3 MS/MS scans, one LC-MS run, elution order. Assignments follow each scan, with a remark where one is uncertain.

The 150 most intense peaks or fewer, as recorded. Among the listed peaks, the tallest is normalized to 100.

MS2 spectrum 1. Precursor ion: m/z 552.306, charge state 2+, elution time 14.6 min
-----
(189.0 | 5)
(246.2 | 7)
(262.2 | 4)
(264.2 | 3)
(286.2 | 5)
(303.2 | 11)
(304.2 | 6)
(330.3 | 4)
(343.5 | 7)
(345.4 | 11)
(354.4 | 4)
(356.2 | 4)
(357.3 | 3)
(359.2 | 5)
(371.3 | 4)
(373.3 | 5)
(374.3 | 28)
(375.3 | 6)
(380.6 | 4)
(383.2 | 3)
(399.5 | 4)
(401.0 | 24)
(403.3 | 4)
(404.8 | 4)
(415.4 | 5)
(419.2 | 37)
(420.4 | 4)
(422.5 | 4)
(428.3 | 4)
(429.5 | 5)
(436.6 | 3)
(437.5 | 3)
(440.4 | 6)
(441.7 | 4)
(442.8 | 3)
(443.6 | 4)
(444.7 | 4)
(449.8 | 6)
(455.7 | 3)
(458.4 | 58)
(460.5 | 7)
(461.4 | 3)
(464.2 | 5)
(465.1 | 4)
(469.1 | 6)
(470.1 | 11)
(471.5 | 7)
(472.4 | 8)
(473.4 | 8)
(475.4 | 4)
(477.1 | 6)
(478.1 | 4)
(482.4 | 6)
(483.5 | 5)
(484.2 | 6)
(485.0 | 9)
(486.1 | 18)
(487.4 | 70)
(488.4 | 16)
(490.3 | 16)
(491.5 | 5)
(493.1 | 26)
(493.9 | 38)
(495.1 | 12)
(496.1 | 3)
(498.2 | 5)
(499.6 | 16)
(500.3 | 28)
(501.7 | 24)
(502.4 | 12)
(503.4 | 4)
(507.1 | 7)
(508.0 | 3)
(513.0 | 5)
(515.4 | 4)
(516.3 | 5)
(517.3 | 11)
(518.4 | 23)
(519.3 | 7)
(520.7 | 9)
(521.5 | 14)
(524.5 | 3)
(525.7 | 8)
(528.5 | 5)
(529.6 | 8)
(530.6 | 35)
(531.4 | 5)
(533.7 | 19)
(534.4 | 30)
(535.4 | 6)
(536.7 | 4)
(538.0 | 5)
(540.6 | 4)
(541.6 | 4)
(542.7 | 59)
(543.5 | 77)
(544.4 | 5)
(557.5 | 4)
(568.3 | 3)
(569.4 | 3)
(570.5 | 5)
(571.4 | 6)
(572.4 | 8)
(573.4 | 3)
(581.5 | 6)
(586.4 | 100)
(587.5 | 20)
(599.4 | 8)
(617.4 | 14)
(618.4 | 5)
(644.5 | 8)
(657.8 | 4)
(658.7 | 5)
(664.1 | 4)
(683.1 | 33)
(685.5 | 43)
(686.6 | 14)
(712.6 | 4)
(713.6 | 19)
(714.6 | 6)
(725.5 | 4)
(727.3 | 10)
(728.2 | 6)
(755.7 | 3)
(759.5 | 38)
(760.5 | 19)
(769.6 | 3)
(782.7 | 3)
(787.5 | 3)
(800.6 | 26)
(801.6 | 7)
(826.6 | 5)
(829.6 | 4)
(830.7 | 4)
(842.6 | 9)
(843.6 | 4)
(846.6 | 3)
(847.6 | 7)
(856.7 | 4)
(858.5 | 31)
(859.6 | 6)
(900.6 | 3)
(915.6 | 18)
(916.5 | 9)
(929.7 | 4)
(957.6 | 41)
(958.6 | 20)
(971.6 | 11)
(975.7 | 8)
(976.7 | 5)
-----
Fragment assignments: 303.2 y2, 374.3 y3, 487.4 y4, 586.4 y5, 685.5 y6, 800.6 y7, 401.0 y7 2+, 915.6 y8, 458.4 y8 2+, 419.2 b4, 518.4 b5, 617.4 b6, 957.6 b9, 500.3 b5-H2O, 490.3 a5, 543.5 p-H2O 2+, 375.3 y3 iso1, 488.4 y4 iso1, 519.3 b5 iso1, 587.5 y5 iso1, 618.4 b6 iso1, 686.6 y6 iso1, 801.6 y7 iso1, 916.5 y8 iso1, 958.6 b9 iso1
Possible peptides: {"TSDDVVLARK": "99%"}

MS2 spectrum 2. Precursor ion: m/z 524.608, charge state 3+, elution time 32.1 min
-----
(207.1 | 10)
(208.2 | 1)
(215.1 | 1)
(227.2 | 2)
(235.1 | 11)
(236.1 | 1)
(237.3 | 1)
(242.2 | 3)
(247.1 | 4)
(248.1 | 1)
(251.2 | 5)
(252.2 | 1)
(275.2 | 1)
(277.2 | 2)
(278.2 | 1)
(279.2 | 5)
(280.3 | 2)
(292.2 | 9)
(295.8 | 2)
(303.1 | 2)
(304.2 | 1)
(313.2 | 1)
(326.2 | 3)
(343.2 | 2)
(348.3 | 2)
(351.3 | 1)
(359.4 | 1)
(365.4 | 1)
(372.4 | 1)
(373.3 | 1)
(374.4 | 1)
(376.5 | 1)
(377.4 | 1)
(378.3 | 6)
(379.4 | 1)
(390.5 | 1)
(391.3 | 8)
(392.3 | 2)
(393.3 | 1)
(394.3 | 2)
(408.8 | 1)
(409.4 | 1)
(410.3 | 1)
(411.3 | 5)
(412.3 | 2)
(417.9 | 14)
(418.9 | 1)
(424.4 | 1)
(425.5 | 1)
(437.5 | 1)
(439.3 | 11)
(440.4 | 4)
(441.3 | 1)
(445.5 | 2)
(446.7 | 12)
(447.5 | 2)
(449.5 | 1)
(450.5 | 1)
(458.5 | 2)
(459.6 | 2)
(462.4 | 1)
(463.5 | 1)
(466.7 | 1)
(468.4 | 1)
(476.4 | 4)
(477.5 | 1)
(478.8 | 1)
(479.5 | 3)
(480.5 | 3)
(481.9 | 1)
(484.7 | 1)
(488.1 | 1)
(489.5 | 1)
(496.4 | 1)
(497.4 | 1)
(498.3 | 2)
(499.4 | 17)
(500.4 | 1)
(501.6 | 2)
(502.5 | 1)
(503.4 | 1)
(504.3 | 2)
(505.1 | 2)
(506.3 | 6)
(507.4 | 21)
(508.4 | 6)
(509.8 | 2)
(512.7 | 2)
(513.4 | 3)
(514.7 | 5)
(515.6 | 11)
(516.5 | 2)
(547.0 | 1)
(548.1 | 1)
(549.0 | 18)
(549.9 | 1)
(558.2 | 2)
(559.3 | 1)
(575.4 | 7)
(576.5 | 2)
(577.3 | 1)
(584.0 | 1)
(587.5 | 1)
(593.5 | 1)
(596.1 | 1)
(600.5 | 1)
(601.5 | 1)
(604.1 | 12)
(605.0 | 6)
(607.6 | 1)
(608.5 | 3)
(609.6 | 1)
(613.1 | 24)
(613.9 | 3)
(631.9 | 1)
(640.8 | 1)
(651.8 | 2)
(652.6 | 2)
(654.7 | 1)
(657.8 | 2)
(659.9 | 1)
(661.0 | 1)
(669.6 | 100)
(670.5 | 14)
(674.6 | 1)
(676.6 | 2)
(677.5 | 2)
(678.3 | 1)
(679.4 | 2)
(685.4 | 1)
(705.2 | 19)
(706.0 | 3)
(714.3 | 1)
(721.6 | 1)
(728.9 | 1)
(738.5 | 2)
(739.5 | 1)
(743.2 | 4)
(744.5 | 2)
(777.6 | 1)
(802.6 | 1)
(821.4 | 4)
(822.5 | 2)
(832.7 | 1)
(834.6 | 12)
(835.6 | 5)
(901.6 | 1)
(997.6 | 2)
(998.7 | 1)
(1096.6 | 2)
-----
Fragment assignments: 608.5 y4, 834.6 y6, 417.9 y6 2+, 499.4 y7 2+, 549.0 y8 2+, 613.1 y9 2+, 669.6 y10 2+, 446.7 y10 3+, 705.2 y11 2+, 235.1 b2, 348.3 b3, 476.4 b4, 575.4 b5, 738.5 b6, 604.1 y9-H2O 2+, 207.1 a2, 477.5 b4 iso1, 576.5 b5 iso1, 609.6 y4 iso1, 739.5 b6 iso1
Possible peptides: {"YALQVYPEE[Carbamidomethyl]FKK": "45%", "YALQVYPEEFK[Carbamidomethyl]K": "15%", "YALQVYPE[Carbamidomethyl]EFKK": "10%", "something else": "30%"}
Too few site-determining ions to place the modification firmly.

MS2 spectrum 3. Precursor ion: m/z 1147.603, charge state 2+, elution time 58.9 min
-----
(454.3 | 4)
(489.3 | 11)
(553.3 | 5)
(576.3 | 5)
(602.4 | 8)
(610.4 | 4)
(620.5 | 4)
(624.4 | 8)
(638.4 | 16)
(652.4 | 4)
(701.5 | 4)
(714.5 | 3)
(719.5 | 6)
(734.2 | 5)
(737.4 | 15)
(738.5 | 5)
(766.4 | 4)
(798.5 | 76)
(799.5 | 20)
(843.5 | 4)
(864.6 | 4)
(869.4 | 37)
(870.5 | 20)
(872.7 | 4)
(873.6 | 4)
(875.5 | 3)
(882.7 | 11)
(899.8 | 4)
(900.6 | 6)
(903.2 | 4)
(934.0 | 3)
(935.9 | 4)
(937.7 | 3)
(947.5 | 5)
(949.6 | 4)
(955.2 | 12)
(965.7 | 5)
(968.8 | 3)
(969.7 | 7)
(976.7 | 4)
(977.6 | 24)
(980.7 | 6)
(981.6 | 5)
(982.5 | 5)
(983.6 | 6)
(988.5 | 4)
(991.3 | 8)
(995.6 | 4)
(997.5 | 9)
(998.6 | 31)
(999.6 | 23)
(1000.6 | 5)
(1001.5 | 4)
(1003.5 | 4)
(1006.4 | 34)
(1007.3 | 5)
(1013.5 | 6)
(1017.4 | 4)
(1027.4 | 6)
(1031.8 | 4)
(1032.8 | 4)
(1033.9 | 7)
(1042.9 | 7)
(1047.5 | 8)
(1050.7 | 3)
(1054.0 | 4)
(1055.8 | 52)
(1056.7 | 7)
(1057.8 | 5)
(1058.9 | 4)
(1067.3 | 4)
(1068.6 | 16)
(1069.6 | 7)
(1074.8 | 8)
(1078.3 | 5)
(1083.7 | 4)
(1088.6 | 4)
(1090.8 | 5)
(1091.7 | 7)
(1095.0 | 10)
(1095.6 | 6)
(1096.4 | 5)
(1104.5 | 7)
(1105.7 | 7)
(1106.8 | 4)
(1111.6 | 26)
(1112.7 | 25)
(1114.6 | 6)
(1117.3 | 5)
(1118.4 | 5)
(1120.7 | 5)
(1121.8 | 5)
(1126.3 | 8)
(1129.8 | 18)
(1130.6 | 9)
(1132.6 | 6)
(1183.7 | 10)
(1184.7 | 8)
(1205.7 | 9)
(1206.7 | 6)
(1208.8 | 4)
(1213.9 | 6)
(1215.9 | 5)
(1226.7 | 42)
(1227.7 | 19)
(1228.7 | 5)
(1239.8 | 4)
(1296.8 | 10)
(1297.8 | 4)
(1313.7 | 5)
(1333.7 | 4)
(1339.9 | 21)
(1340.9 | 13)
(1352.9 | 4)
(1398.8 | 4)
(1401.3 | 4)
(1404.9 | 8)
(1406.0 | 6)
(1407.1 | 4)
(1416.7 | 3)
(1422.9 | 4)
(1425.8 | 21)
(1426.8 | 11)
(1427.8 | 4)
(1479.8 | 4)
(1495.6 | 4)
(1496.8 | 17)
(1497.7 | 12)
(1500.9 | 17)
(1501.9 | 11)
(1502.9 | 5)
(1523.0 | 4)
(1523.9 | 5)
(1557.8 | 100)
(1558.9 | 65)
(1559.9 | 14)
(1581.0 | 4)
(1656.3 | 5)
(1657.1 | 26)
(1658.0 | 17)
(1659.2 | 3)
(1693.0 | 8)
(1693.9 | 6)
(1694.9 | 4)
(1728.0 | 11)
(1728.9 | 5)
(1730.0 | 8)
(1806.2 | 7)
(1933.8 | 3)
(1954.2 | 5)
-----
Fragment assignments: no ion series assigned
Possible peptides: not identified

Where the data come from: Species of origin: Bacillus subtilis subsp. subtilis str. 168. The sample: strain: 168 trp+; material: cells (intracellular proteins); extract: Lys-C digest; method: LTQ Orbitrap Elite, CID. The experiment used CID for fragmentation. The fragment scans are low resolution (about ±0.5 m/z).